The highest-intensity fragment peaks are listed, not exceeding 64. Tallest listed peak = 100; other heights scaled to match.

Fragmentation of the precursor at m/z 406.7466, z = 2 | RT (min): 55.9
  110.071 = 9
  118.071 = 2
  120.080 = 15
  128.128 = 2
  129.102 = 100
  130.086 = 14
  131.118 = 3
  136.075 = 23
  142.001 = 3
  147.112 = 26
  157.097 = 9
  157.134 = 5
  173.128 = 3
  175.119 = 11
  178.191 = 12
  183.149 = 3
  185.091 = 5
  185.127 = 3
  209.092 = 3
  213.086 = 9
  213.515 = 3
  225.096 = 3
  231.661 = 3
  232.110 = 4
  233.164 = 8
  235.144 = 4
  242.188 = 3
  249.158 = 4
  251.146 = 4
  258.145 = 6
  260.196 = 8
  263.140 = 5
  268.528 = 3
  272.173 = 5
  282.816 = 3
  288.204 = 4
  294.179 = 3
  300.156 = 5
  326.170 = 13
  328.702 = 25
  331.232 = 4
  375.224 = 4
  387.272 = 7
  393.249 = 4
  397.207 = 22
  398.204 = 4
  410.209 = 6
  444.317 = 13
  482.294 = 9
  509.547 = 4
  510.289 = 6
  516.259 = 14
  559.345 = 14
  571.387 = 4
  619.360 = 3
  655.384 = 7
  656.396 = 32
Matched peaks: 129.10 is a2, 130.09 is y1-NH3, 147.11 is y1, 157.10 is b2, 157.13 is internal-LA-CO, 185.09 is internal-PD-CO, 185.13 is internal-LA, 213.09 is internal-PD, 242.19 is y2-H2O, 260.20 is y2, 300.16 is internal-DLA, 326.17 is internal-PDL, 328.70 is y6++, 331.23 is y3, 397.21 is internal-PDLA, 444.32 is y4, 510.29 is internal-PDLAL, 559.35 is y5, 656.40 is y6
Best hit: GVPDLALK, probability 0.99
Elemental formula: C37H65N9O11
Calculated monoisotopic mass: 811.4804 Da
Precursor mass error: -2.1 ppm
Protein match: Retinal-specific phospholipid-transporting ATPase ABCA4 (ABCA4, P78363)
Position in protein: 194-201
Organism: Homo sapiens
Measured neutral mass: 811.479 Da
Residues the ladder does not order: G1-V2

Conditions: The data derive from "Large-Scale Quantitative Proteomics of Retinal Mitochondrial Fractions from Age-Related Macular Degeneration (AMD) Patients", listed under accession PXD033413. Sample origin: Homo sapiens. Conditions of this sample: material: retinal pigment epithelium, organelle-enriched fraction; clinical group: early AMD (Minnesota Grading System stage 2). The sample was digested using trypsin. Measured on Orbitrap Fusion Lumos.